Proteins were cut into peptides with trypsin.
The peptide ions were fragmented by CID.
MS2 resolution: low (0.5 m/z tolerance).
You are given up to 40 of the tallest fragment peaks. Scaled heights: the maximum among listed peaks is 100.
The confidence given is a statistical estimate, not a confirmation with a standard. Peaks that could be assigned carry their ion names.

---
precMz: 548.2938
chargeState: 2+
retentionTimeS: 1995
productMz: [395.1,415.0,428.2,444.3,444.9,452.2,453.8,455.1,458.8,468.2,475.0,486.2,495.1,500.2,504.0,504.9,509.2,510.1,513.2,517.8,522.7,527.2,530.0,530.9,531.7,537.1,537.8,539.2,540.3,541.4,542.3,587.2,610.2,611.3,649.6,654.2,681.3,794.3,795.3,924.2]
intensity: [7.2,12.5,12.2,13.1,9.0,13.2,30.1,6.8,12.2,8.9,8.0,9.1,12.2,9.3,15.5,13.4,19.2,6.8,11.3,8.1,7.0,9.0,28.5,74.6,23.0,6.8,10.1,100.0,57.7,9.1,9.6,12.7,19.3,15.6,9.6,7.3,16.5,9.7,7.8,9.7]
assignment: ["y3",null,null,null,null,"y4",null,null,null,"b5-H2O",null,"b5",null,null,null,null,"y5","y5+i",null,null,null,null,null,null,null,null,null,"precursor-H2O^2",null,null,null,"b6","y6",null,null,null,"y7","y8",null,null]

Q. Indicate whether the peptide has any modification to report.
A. None to report.

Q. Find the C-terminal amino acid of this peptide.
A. Arginine, R.

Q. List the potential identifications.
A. STILATGGYGR
Reliability: confident
Not ruled out: n/a